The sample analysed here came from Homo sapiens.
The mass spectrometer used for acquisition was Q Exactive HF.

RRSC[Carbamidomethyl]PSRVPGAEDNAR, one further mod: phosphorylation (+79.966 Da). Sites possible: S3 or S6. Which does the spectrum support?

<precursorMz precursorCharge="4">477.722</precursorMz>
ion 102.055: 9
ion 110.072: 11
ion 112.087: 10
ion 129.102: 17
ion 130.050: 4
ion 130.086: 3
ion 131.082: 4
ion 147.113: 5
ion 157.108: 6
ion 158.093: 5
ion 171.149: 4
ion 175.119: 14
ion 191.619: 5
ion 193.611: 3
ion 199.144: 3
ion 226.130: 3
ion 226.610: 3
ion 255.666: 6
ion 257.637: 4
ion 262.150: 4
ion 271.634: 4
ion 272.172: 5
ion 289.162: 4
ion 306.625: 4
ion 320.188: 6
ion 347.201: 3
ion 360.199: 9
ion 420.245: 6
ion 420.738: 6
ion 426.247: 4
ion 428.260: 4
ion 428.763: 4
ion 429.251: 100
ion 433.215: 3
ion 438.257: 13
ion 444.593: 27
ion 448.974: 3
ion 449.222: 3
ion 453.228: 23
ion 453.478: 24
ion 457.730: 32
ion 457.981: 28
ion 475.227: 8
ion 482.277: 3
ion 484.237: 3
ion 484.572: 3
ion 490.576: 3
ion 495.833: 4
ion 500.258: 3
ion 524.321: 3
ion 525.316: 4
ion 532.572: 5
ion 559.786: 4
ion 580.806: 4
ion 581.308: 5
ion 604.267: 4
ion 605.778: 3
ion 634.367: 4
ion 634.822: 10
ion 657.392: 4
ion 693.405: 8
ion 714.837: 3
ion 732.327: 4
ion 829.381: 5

The site is S3, that is, RRS[Phospho]C[Carbamidomethyl]PSRVPGAEDNAR. A fit to y12 2+ at 634.822 and y13 2+ at 714.837 is obtained with S3 and not with S6.

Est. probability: 98%
Annotated peaks: 102.055 imm(E); 112.087 imm(R-NH3); 157.108 b2 2+; 158.093 y1-NH3; 175.119 y1; 191.619 b3-H3PO4 2+; 271.634 b4-H3PO4 2+; 360.199 y3; 453.228 p-H3PO4 4+; 453.478 p-H3PO4 4+ iso1; 475.227 y4; 604.267 y5; 634.822 y12 2+; 714.837 y13 2+; 732.327 y7; 829.381 y8